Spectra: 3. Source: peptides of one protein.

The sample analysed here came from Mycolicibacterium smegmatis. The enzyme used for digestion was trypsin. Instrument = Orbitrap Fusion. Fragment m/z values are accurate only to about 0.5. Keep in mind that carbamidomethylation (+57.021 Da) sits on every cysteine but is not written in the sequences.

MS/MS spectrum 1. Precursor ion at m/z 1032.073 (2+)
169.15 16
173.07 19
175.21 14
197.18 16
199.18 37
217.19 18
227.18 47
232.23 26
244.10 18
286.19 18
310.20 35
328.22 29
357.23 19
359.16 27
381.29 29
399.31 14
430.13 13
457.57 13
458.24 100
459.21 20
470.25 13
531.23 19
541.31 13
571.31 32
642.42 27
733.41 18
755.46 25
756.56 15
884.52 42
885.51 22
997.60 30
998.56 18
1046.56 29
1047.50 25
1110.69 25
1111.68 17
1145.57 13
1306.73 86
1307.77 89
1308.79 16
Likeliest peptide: LLTAADGDPVLIELALPEGR, 0.99
Ion assignments: 175.21 (y1), 199.18 (a2), 227.18 (b2), 232.23 (y2), 310.20 (b3-H2O), 328.22 (b3), 381.29 (b4-H2O), 399.31 (b4), 458.24 (y4), 459.21 (y4 13C), 470.25 (b5), 571.31 (y5), 642.42 (y6 or b7), 755.46 (y7), 756.56 (y7 13C), 884.52 (y8), 885.51 (y8 13C), 997.60 (y9), 998.56 (y9 13C), 1110.69 (y10), 1111.68 (y10 13C), 1306.73 (y12)

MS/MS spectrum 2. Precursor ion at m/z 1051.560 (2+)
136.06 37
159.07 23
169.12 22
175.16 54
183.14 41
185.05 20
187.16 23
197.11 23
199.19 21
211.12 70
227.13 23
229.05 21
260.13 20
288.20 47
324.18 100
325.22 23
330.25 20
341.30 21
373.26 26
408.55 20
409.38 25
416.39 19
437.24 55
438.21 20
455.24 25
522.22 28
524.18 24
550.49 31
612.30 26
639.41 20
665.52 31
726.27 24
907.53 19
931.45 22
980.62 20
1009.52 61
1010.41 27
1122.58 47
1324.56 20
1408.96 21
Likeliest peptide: IPLLLLDSDIPENEHDLR, 0.99
Ion assignments: 175.16 (y1), 183.14 (a2), 211.12 (b2), 288.20 (y2), 324.18 (b3), 409.38 (a4), 437.24 (b4), 438.21 (b4 13C), 550.49 (b5), 980.62 (b9), 1009.52 (y8), 1010.41 (y8 13C), 1122.58 (y9), 1324.56 (y11)

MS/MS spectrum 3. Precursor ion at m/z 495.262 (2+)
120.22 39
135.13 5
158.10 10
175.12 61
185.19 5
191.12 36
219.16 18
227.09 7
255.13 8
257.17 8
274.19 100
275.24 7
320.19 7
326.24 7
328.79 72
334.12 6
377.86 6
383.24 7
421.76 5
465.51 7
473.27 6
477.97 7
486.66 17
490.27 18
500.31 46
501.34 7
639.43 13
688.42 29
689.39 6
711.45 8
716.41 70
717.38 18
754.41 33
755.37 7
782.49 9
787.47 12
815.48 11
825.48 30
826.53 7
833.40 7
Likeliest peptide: FADRPEVR, 0.99
Ion assignments: 158.10 (y1-NH3), 175.12 (y1), 191.12 (a2), 219.16 (b2), 257.17 (y2-NH3), 274.19 (y2), 328.79 (y5^2+), 334.12 (b3), 421.76 (y7^2+), 473.27 (b4-NH3), 490.27 (b4), 500.31 (y4), 501.34 (y4 13C), 639.43 (y5-NH3), 688.42 (a6), 716.41 (b6), 717.38 (b6 13C), 754.41 (y6-NH3), 755.37 (y6-NH3 13C), 787.47 (a7), 815.48 (b7), 825.48 (y7-NH3), 826.53 (y7-NH3 13C)

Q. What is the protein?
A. glycogen phosphorylase (MSMEG_4915, A0R1Y2).

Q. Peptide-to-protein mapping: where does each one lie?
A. LLTAADGDPVLIELALPEGR (186-205), IPLLLLDSDIPENEHDLR (219-236), FADRPEVR (570-577).

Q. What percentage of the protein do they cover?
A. The covered part amounts to 46 of 866 residues (5%).